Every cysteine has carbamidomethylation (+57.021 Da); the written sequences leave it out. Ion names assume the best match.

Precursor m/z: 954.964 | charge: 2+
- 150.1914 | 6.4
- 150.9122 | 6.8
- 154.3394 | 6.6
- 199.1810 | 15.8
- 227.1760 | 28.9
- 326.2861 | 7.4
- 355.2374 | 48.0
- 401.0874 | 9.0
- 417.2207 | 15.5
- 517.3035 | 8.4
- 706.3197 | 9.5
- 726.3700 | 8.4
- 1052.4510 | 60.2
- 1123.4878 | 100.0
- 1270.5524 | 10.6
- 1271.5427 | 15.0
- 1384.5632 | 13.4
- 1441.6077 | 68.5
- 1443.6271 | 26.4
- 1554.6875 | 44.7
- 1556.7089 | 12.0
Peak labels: 417.2207 is y3 +QNR, 706.3197 is y6 +SSD, 1052.4510 is y9 +VSC, 1123.4878 is y10 +A, 1270.5524 is y11 +F, 1441.6077 is y13 +GN, 1554.6875 is y14 +I, 227.1760 is b2 +LL, 355.2374 is b3 +Q, 199.1810 is a2
Sequences that fit:
#1 LLQIGNFAVSCSSDQNR, probability 0.99
PTMs: only the fixed ones; Intensity explained: 77%; Observed mass: 1907.913 Da

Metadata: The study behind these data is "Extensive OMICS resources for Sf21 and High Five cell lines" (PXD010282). Species in the dataset: Spodoptera frugiperda and Trichoplusia ni. Experimental condition: strain: High Five; material: cells; extract: tryptic peptides, high pH reversed-phase prefractionated; method: MaxQuant Andromeda peak list, HCD FTMS. Digestion of the proteins employed trypsin. The peak lists were processed by MaxQuant, which moves fragments of known charge to their 1+ m/z.